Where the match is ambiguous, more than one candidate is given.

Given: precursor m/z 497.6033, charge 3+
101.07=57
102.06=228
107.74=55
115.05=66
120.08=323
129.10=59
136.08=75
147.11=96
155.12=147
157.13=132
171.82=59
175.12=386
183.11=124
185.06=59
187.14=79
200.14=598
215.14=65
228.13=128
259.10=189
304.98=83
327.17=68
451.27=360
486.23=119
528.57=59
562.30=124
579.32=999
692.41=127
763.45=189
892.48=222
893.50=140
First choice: NISNGLEAIQYLR 0.99
PTMs: none
Formula: C65H107N19O21
Matched intensity: 70%
Bond coverage: 8 of 12
Source protein: 2-oxoglutarate dehydrogenase E1 component (odhA, P23129)
Order not fixed by the main ion series: N1-I2, S3-G5, Y11-L12
Identified fragments: {"175.12": "y1", "451.27": "y3", "579.32": "y4", "692.41": "y5", "763.45": "y6", "892.48": "y7", "228.13": "b2", "486.23": "b5", "562.30": "y4-NH3", "200.14": "a2", "259.10": "SNG internal", "101.07": "immonium Q", "102.06": "immonium E", "136.08": "immonium Y"}

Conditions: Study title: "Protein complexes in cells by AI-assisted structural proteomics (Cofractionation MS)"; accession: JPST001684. The sample was prepared from Bacillus subtilis subsp. subtilis str. 168. Conditions of this sample: strain: 168. The enzyme used for digestion was trypsin. Spectra from Q Exactive.